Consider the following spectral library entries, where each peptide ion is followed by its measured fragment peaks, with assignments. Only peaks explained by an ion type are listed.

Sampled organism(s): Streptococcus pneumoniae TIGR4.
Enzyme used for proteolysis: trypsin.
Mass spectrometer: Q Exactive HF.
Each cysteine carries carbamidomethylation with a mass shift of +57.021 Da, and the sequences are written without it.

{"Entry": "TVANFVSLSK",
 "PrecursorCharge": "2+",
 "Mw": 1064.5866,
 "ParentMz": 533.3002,
 "mz_array": [74.061,86.098,87.056,120.081,129.103,130.086,147.113,173.129,186.088,201.123,234.146,254.150,333.156,334.178,347.229,434.263,515.267,865.477],
 "intensity_array": [2.4,33.0,2.9,3.0,9.1,2.8,9.4,100.0,5.8,20.3,5.0,2.7,6.1,2.3,3.6,8.2,2.7,5.8],
 "ion": ["a1","imm. L/I","imm. N","imm. F","y1-H2O","y1-NH3","y1","a2","internal-AN","b2","y2","b3-H2O","internal-ANF","internal-FVS","y3","y4","b5-H2O","y8"]}
How sure: 99%

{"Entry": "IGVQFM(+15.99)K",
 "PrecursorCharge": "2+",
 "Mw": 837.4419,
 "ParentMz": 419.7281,
 "mz_array": [72.081,86.097,101.072,129.102,130.088,143.118,147.113,157.098,171.113,228.134,230.148,276.139,285.156,294.151,377.220,441.215,505.280,552.248,569.281,661.365,725.352],
 "intensity_array": [19.6,100.0,3.2,19.9,13.1,3.7,13.0,2.7,10.3,2.3,3.3,4.2,10.7,9.5,7.6,6.8,2.6,2.7,2.3,8.2,1.8],
 "ion": ["imm. V","imm. L/I","imm. Q","y1-H2O","y1-NH3","a2","y1","internal-GV","b2","internal-VQ","y2-CH4SO","y2-H2O","internal-GVQ","y2","y3-CH4SO","y3","y4-CH4SO","y4-NH3","y4","y6-CH4SO","y6"]}
How sure: 99%